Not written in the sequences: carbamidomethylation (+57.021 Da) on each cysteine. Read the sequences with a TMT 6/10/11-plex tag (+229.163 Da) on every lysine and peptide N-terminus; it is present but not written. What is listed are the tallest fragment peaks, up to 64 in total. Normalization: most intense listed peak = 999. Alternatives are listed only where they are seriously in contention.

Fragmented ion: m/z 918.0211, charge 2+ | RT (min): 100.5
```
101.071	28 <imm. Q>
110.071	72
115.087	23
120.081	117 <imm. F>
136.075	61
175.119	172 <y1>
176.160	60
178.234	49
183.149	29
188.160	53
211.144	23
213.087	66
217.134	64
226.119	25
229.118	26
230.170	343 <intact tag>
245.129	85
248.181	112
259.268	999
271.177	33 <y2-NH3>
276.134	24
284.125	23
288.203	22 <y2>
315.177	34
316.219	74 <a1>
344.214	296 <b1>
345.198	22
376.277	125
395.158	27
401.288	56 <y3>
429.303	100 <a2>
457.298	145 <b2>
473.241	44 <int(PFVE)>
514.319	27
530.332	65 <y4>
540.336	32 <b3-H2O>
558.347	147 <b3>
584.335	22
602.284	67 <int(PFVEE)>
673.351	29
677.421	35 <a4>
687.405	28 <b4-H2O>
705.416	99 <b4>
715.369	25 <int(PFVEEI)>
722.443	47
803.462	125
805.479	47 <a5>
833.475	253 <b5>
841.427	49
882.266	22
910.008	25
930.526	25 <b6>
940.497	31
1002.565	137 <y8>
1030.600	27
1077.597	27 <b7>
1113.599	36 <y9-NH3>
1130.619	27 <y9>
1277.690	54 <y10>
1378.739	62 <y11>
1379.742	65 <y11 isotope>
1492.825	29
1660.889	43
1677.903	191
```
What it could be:
1. NITFQPFVEEIIR, probability 99%
Monoisotopic mass: 1834.0192 Da; Precursor mass error: +4.6 ppm; Bond coverage: 11 of 12; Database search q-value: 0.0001; Source protein: 14.7 kDa ribonuclease H-like protein (rnhA, P54162); Position in protein: 85-97; Precursor neutral mass: 1834.028 Da

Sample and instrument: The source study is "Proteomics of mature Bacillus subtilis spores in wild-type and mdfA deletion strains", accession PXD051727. Taxon: Bacillus subtilis PY79. Conditions of this sample: strain: PY79; material: mature spores; extract: high pH reversed-phase peptide fraction; fraction: 5. The protease used was trypsin. Run on Orbitrap Fusion.